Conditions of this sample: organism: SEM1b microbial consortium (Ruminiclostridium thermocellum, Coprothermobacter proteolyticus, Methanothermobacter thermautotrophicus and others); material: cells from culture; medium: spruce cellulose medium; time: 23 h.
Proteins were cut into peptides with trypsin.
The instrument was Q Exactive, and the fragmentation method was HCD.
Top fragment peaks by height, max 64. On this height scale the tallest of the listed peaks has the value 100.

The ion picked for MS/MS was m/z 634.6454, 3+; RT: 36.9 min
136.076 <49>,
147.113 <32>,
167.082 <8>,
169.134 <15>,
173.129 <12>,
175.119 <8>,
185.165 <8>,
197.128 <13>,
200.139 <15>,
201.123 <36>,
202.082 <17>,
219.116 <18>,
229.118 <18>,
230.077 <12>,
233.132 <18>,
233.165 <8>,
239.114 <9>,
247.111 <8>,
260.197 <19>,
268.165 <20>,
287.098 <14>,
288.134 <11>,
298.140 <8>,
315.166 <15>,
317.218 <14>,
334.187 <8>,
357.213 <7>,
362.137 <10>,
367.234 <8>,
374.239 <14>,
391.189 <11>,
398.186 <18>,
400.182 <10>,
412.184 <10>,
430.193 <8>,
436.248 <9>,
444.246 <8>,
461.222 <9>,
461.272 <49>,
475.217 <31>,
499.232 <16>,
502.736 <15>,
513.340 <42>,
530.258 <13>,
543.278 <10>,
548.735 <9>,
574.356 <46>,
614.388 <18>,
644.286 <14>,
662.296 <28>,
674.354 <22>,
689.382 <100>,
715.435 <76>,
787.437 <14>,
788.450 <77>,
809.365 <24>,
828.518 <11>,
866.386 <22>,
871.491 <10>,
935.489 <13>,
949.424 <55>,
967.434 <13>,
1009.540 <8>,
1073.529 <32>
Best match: M[+15.9949]LHTYFGTM[+15.9949]VDISNLK [0.99]
Mass error: +4.2 ppm | Cleavages seen: 13 of 15 | Protein match: A-type ATP synthase subunit C (atpC, A0A842YQM2) | Organism: Methanothermobacter thermautotrophicus | Neutral mass: 1900.914 Da
Fragment assignments:
  136.08 immonium Y
  147.11 y1
  173.13 IS-CO internal
  197.13 b2-CH4SO
  201.12 IS internal
  202.08 SN internal
  219.12 M[+15.9949]V-CO internal
  229.12 DI internal
  233.13 a2
  239.11 HT internal
  247.11 M[+15.9949]V internal
  260.20 y2
  315.17 ISN internal
  334.19 b3-CH4SO
  357.21 y3-NH3
  362.14 M[+15.9949]VD internal
  374.24 y3
  398.19 b3
  412.18 TYF internal
  430.19 DISN internal
  444.25 y4-NH3
  461.27 y4
  475.22 b8-H2O(2+)
  499.23 b4
  548.74 b9-H2O(2+)
  574.36 y5
  644.29 b5-H2O
  662.30 b5
  689.38 y6
  788.45 y7
  809.37 b6
  866.39 b7
  871.49 y8-CH4SO
  935.49 y8
  949.42 b8-H2O
  967.43 b8
Probably mixed in: AKLDM[+15.9949]VLGNDITTPVAVK, charge 3, m/z 634.35; its peaks: b2 200.14, y3 317.22, y5 513.34, y6 614.39, b6 674.35, y7 715.44, b7 787.44, y8 828.52, b10 1073.53